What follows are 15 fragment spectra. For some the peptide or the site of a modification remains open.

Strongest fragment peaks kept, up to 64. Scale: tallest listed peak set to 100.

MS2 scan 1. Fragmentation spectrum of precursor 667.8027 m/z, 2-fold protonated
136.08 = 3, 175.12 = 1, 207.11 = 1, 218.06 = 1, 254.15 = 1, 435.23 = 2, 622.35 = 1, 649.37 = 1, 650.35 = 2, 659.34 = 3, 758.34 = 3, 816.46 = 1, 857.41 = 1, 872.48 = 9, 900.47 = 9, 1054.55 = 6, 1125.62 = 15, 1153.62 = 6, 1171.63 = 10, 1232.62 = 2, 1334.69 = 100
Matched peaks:
- imm(Y), 136.08
- a2, 207.11
- y8, 758.34
- y9, 857.41
Top candidate: YANEVSSHGGAS[Formyl]K (prob. 15%) or YANEVS[Formyl]SHGGASK (prob. 10%) or YANEVSS[Formyl]HGGASK (prob. 10%) or other (prob. 65%)

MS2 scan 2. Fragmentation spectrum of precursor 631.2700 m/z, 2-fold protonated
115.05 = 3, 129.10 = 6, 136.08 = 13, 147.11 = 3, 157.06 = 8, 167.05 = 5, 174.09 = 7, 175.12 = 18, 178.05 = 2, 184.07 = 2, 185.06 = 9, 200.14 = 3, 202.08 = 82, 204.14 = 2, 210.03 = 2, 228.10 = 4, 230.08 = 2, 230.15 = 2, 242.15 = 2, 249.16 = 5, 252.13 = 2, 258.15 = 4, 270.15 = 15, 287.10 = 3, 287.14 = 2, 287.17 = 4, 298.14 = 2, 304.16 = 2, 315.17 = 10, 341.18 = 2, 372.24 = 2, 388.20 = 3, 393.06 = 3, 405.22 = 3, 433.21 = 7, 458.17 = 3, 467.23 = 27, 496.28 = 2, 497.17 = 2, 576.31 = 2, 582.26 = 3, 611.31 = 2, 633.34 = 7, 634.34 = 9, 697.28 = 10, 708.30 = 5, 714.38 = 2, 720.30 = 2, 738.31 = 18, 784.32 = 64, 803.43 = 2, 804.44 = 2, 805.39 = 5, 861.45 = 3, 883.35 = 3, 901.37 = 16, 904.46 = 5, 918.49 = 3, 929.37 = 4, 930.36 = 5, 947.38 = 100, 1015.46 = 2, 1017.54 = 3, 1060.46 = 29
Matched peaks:
- imm(Y), 136.08
- a2, 174.09
- y1, 175.12
- b2-H2O, 184.07
- b2-NH3, 185.06
- b2, 202.08
- y2-NH3, 287.14
- a3, 287.17
- b3-NH3, 298.14
- y2, 304.16
- b3, 315.17
- y3, 467.23
- y4, 582.26
- y5, 697.28
- y6, 784.32
- y7-H2O, 929.37
- y7-NH3, 930.36
- y7, 947.38
- y8, 1060.46
Top candidate: SNIYSS[Formyl]DYER (prob. 90%)

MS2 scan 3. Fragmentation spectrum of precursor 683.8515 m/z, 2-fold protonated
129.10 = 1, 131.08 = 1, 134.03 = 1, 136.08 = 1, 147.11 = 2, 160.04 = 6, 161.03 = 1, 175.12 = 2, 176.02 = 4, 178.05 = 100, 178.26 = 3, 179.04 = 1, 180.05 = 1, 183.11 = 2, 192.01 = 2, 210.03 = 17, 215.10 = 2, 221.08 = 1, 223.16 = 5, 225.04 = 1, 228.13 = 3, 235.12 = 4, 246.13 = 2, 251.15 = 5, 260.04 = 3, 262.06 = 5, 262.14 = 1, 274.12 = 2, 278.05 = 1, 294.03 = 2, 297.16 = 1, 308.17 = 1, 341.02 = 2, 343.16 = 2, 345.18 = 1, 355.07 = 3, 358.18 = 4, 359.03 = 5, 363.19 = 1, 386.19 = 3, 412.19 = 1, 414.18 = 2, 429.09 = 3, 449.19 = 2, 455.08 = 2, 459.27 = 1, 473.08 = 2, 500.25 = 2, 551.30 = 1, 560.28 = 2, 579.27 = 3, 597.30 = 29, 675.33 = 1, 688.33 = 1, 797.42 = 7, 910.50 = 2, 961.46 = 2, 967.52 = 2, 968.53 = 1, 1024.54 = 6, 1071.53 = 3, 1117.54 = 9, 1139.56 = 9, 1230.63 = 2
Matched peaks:
- y1-H2O, 129.10
- y1, 147.11
- b3, 228.13
- b4, 343.16
- y3-H2O, 345.18
- y3, 363.19
- y4, 500.25
- b12++, 560.28
- y5, 597.30
- precursor-NH3++, 675.33
- y7, 797.42
- y8, 910.50
- y9, 967.52
- y10, 1024.54
- y11, 1139.56
Top candidate: GAVDGGLSIPHS[Formyl]TK (prob. 70%) or GAVDGGLSIPHST[Formyl]K (prob. 20%)

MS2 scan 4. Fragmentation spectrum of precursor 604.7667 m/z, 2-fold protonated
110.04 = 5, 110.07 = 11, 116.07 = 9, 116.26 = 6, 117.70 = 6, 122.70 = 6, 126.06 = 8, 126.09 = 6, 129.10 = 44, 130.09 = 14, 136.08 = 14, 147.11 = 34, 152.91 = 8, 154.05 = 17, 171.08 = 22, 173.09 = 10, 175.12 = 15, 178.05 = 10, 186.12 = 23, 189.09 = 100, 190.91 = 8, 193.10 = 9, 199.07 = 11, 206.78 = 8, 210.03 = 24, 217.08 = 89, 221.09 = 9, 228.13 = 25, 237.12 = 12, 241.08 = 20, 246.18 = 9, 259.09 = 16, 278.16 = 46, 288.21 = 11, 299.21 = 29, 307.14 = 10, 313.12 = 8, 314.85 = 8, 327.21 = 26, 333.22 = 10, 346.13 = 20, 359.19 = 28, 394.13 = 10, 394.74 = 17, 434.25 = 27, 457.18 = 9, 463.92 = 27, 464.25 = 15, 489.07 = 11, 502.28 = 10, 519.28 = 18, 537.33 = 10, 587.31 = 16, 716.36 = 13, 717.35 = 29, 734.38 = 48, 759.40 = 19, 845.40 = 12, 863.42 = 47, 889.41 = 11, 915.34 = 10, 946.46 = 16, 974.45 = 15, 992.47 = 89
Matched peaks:
- y1-H2O, 129.10
- y1-NH3, 130.09
- y1, 147.11
- a2, 189.09
- b2-H2O, 199.07
- b2, 217.08
- int(EE-H2O), 241.08
- y2, 246.18
- int(EE), 259.09
- y3, 333.22
- b3, 346.13
- y5, 519.28
- y7-H2O, 716.36
- y7-NH3, 717.35
- y7, 734.38
- y8-H2O, 845.40
- y8, 863.42
- y9-H2O, 974.45
- y9, 992.47
Top candidate: SEEEQSS[Formyl]ASVK (prob. 75%) or SEEEQS[Formyl]SASVK (prob. 5%) or other (prob. 20%)

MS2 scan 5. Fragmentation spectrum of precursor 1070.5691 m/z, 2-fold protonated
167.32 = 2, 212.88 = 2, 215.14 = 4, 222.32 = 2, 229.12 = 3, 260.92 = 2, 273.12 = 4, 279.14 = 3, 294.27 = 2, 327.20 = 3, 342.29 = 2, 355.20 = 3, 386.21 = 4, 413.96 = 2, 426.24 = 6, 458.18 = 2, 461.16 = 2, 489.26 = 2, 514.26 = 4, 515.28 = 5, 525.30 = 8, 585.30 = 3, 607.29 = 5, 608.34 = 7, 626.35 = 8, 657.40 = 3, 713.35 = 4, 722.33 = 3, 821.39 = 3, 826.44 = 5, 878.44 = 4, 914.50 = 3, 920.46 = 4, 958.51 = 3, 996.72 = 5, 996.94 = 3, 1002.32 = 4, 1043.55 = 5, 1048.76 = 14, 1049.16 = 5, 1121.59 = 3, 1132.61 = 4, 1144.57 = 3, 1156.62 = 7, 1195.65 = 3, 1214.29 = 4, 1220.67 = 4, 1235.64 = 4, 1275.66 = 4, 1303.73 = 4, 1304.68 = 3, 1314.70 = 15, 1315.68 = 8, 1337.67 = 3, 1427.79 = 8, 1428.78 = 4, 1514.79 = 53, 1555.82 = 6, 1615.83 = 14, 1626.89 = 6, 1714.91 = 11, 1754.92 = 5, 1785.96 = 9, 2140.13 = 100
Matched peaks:
- a4, 327.20
- b4, 355.20
- b5, 426.24
- b6, 525.30
- y5, 607.29
- b7-H2O, 608.34
- b7, 626.35
- y6, 722.33
- y7, 821.39
- y8, 920.46
- y10, 1132.61
- b13, 1220.67
- y14, 1514.79
- y15, 1615.83
- y16, 1714.91
- y17, 1785.96
- precursor, 2140.13
Top candidate: PSGIAVTPDGLIVVVDFGNNR (prob. 90%)

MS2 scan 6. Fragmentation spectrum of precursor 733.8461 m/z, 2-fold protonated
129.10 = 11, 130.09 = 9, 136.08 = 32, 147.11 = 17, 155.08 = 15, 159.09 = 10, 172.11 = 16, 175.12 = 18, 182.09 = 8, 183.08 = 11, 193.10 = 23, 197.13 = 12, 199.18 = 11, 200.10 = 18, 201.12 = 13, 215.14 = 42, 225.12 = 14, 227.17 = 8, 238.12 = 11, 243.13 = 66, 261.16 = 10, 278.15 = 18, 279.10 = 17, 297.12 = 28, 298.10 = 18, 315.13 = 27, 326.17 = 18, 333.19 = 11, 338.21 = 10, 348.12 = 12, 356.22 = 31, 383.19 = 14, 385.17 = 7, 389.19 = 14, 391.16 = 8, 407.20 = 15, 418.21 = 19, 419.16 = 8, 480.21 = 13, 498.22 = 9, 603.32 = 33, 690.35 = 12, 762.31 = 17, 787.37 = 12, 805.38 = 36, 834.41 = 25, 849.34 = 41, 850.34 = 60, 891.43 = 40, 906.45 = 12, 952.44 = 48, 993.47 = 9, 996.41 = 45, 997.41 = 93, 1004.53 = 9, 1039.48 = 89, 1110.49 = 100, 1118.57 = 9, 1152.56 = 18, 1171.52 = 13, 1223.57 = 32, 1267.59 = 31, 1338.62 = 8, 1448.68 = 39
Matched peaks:
- y1-H2O, 129.10
- y1-NH3, 130.09
- y1, 147.11
- a2, 172.11
- b2-H2O, 182.09
- b2-NH3, 183.08
- b2, 200.10
- y2, 278.15
- b3-H2O, 297.12
- b3-NH3, 298.10
- b3, 315.13
- int(PVE), 326.17
- y3-H2O, 389.19
- y3, 407.20
- b5-NH3, 498.22
- y5, 603.32
- y6, 690.35
- y7-H2O, 787.37
- y7, 805.38
- y8, 952.44
- y9, 1039.48
- y10, 1152.56
- b11-H2O, 1171.52
- y11, 1267.59
- y12, 1338.62
Top candidate: QADLSFS[Formyl]SPVEMK (prob. 85%) or other (prob. 15%)

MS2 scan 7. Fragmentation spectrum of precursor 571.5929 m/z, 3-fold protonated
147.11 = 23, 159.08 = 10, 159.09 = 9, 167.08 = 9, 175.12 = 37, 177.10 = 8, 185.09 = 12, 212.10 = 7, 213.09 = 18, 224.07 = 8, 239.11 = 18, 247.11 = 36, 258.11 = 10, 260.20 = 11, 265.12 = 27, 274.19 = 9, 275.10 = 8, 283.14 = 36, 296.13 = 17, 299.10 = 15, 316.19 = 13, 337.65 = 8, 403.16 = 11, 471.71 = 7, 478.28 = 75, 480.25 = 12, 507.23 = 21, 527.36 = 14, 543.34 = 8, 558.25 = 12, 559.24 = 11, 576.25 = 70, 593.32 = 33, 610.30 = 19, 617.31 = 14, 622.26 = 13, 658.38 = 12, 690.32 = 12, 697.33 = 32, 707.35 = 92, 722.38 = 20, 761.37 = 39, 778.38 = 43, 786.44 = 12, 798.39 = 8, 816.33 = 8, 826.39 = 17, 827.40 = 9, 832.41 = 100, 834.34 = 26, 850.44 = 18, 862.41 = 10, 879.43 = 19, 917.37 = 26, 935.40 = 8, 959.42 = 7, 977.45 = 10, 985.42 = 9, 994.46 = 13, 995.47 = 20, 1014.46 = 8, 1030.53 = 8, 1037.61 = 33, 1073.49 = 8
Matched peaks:
- int(TG), 159.08
- y1, 175.12
- int(S[Formyl]P-CO), 185.09
- int(PN), 212.10
- int(S[Formyl]P), 213.09
- b2, 239.11
- y2, 274.19
- y4, 478.28
- b5, 507.23
- b6, 622.26
- y6-NH3, 690.32
- y6, 707.35
- y7, 778.38
- b8-H2O, 816.33
- b8, 834.34
- y8-NH3, 862.41
- y8, 879.43
- b9-H2O, 917.37
- b9, 935.40
- y9, 994.46
- y10-H2O, 1073.49
Top candidate: HTGPNS[Formyl]PDTANDGFVR (prob. 90%)

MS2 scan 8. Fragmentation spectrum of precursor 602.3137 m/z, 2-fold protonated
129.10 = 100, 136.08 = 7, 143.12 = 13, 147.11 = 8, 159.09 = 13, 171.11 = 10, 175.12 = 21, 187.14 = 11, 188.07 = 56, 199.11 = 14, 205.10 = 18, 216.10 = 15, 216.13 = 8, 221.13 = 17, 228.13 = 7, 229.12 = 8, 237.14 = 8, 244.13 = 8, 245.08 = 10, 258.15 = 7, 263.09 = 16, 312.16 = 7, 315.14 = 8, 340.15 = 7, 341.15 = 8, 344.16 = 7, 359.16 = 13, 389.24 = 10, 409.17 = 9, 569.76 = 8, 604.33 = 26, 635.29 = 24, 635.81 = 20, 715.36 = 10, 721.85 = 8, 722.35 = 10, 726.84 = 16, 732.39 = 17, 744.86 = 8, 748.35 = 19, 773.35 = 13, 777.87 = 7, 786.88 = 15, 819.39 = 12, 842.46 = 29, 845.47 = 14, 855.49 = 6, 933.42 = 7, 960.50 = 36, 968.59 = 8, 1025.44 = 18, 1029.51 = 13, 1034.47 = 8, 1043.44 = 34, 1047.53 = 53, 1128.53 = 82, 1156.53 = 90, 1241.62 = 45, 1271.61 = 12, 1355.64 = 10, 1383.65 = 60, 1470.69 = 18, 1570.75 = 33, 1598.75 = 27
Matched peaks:
- a1, 129.10
- y1, 147.11
- a2, 216.13
- b2, 244.13
- y2-H2O, 258.15
- b3-H2O, 341.15
- int(QSQ), 344.16
- b3, 359.16
- y3, 389.24
- y5, 604.33
- y6-NH3, 715.36
- y6, 732.39
- y7, 845.47
- y8, 960.50
- y9, 1047.53
Top candidate: [Carbamidomethyl]-VSDIQSQLEK (prob. 75%) or other (prob. 25%)

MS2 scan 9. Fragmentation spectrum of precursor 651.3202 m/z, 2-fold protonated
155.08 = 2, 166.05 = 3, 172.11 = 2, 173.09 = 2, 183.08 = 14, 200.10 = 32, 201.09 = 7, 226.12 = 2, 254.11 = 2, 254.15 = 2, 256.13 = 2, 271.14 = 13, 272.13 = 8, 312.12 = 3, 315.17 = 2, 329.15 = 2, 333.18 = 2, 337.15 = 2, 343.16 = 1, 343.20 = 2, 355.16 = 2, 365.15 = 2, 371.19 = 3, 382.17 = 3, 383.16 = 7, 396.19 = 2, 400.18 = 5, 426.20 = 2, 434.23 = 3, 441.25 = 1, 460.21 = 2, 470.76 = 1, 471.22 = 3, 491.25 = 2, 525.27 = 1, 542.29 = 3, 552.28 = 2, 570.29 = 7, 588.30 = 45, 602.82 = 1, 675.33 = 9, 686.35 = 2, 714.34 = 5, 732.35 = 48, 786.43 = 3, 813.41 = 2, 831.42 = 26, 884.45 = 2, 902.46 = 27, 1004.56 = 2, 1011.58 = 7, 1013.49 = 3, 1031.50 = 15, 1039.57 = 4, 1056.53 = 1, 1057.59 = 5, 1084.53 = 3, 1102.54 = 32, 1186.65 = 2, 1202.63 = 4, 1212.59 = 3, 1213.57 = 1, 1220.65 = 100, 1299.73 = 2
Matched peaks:
- int(PG), 155.08
- a2, 172.11
- int(AE-CO), 173.09
- b2-NH3, 183.08
- b2, 200.10
- int(AE), 201.09
- b3-NH3, 254.11
- int(PGT), 256.13
- b3, 271.14
- int(AEA), 272.13
- y3-H2O, 315.17
- int(QAE), 329.15
- y3, 333.18
- int(SPGT), 343.16
- int(AEAV), 371.19
- b4-H2O, 382.17
- b4-NH3, 383.16
- b4, 400.18
- y4, 434.23
- b5, 471.22
- y5, 491.25
- a6, 542.29
- b6-H2O, 552.28
- b6, 570.29
- y6, 588.30
- y7, 675.33
- a8, 686.35
- b8, 714.34
- y8, 732.35
- y9-H2O, 813.41
- y9, 831.42
- y10-H2O, 884.45
- y10, 902.46
- y11-H2O, 1013.49
- y11, 1031.50
- y12-H2O, 1084.53
- y12, 1102.54
- y13-H2O, 1212.59
- y13-NH3, 1213.57
Top candidate: AQAEAVGSPGTS[Formyl]AK (prob. 85%) or other (prob. 15%)

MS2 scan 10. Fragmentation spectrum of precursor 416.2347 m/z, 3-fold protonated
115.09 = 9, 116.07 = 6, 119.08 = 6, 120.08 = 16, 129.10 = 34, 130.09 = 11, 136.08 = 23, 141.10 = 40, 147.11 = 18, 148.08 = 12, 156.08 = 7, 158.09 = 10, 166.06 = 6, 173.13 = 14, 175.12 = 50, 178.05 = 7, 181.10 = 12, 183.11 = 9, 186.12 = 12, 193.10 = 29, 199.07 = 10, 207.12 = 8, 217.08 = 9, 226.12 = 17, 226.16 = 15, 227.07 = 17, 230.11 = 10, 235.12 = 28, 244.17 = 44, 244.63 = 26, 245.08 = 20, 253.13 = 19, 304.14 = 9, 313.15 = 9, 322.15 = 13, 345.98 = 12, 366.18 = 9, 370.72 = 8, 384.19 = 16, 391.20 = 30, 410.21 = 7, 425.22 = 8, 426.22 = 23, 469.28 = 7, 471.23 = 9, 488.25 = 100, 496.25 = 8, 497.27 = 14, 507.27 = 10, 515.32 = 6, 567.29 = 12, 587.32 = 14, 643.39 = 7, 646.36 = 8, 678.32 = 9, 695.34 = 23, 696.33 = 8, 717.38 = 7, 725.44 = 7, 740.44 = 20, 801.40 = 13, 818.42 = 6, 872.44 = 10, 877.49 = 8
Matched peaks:
- y1-H2O, 129.10
- y1-NH3, 130.09
- y1, 147.11
- b1, 186.12
- y2-H2O, 226.16
- y2, 244.17
- y7++, 370.72
- b7++, 410.21
- b4, 507.27
- y5, 515.32
- y6, 643.39
- y7, 740.44
- b7-H2O, 801.40
- b8-H2O, 872.44
- y8, 877.49
Top candidate: [Carbamidomethyl]-KSPHPQSALPK (prob. 60%) or K[Carbamidomethyl]SPHPQSALPK (prob. 10%) or other (prob. 30%)

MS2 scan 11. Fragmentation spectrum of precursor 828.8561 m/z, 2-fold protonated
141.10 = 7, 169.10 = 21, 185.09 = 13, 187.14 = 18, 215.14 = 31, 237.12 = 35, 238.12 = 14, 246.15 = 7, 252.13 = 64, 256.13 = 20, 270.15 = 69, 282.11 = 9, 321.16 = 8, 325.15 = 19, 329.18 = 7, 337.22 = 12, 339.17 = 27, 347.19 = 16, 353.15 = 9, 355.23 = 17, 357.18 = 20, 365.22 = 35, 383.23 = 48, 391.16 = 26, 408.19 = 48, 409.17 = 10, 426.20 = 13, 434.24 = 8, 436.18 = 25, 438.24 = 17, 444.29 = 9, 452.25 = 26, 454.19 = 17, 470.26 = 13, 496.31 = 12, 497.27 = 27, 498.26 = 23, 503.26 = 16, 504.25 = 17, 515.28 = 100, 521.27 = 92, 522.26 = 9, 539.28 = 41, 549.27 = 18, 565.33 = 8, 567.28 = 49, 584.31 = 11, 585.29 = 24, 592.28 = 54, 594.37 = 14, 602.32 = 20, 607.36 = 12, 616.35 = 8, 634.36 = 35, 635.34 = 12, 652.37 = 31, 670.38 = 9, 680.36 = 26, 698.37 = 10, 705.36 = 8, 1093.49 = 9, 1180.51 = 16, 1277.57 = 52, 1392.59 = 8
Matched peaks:
- a2, 237.12
- y5, 592.28
- y6, 705.36
- y10, 1093.49
- y11, 1180.51
- y12, 1277.57
- y13, 1392.59
Top candidate: TYDPSGDS[Formyl]TLPTC[Carbamidomethyl]SK (prob. 20%) or TYDPSGDST[Formyl]LPTC[Carbamidomethyl]SK (prob. 15%) or other (prob. 65%)

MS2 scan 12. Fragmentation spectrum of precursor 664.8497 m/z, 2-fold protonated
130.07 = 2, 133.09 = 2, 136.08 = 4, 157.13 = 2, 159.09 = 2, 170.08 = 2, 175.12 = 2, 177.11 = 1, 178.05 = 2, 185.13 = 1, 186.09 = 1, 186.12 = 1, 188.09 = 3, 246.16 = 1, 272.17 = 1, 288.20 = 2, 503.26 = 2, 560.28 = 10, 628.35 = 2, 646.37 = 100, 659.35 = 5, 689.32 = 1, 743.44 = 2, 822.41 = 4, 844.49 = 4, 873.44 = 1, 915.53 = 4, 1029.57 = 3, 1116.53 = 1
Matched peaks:
- y1, 175.12
- y2, 288.20
- y6, 743.44
- y7, 844.49
- y8, 915.53
- y9, 1029.57
Top candidate: GGNANATVT[Formyl]QVLR (prob. 35%) or other (prob. 65%)

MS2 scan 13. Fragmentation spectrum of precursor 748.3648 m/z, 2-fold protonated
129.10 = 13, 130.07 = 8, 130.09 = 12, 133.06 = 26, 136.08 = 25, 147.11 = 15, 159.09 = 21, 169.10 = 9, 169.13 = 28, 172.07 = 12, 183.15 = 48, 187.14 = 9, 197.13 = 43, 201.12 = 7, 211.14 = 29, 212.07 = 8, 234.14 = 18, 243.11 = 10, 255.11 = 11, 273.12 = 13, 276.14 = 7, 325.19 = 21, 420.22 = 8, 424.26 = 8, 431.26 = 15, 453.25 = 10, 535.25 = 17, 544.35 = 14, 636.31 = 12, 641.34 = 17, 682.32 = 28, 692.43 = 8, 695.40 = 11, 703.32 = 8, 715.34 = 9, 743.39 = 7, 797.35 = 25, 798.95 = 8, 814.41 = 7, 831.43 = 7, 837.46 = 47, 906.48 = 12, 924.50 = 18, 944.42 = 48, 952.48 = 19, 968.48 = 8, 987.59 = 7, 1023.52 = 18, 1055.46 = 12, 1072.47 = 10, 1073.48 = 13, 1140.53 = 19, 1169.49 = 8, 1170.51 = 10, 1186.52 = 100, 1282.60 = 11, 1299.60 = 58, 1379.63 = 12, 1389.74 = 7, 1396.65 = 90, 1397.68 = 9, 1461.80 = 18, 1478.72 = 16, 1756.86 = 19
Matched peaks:
- y1-H2O, 129.10
- y1-NH3, 130.09
- y1, 147.11
- imm(W), 159.09
- a2, 169.13
- int(PL-CO), 183.15
- b2, 197.13
- int(PL), 211.14
- y2, 234.14
- int(NQ), 243.11
- int(QF), 276.14
- int(PLN), 325.19
- y3, 420.22
- b4, 424.26
- int(PLNQ), 453.25
- y4, 535.25
- y5, 682.32
- int(PLNQFD), 715.34
- y6, 797.35
- b7, 814.41
- y7, 944.42
- y8-NH3, 1055.46
- y8, 1072.47
- y9-NH3, 1169.49
- y9, 1186.52
- y10, 1299.60
- y11-NH3, 1379.63
- y11, 1396.65
Top candidate: VPLNQFDFS[Formyl]WSK (prob. 90%)

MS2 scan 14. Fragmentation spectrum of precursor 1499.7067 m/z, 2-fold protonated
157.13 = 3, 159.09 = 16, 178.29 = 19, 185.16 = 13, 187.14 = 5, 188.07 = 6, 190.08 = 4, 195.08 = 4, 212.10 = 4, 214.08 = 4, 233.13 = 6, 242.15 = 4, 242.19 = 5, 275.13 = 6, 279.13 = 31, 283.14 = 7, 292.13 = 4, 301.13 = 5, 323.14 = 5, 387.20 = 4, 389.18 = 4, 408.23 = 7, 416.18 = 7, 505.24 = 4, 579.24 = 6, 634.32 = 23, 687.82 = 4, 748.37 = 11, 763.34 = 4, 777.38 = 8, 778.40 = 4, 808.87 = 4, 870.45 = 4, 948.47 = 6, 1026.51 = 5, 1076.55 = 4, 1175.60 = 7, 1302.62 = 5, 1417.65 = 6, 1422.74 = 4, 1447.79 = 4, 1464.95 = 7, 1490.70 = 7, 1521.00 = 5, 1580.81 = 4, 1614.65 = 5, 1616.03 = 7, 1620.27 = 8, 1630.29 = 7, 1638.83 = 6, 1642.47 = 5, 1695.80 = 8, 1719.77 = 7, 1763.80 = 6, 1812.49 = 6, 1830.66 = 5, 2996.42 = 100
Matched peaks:
- a3, 292.13
- y3, 408.23
- y5, 634.32
- y6, 748.37
- y8, 948.47
- y9, 1076.55
- y10, 1175.60
- b11, 1302.62
- b12, 1417.65
- precursor-NH3++, 1490.70
- y13, 1580.81
- y14, 1695.80
Top candidate: GFDALQYQEHLDYEIVQSLNPEFNK isolated at M+1 (prob. 85%) or other (prob. 15%)

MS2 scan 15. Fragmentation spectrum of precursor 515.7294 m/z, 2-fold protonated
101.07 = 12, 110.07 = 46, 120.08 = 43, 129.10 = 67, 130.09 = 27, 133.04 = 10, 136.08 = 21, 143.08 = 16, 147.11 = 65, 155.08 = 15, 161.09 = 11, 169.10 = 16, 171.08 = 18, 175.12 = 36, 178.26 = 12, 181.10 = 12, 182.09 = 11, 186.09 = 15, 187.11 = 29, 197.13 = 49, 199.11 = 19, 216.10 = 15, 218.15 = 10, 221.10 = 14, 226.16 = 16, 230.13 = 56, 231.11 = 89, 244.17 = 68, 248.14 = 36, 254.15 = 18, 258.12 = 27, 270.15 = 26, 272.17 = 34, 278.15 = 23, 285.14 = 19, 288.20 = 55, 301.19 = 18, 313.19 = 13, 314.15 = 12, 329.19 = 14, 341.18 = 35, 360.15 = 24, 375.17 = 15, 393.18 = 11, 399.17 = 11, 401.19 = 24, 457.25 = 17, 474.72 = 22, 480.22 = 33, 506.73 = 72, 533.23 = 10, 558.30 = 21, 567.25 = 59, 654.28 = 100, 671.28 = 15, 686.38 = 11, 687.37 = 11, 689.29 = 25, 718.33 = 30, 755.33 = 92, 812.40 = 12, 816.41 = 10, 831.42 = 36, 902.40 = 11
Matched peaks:
- a1, 101.07
- imm(F), 120.08
- y1-H2O, 129.10
- y1-NH3, 130.09
- y1, 147.11
- a2, 248.14
- b2-H2O, 258.12
- y2, 278.15
- b3-NH3, 360.15
- y3-H2O, 375.17
- y3, 393.18
- y4, 480.22
- b5-H2O, 533.23
- y5, 567.25
- y6, 654.28
- y7, 755.33
- y8, 902.40
Top candidate: QFTSSSS[Formyl]MK (prob. 85%) or other (prob. 15%)

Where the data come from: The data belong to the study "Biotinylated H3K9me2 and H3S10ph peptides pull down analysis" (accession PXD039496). The biological source of the sample is Mus musculus. Proteolysis was carried out with trypsin. Acquired on Orbitrap Fusion Lumos. Peaks come from MaxQuant's processed lists, in which most multiply charged fragments are given as 1+.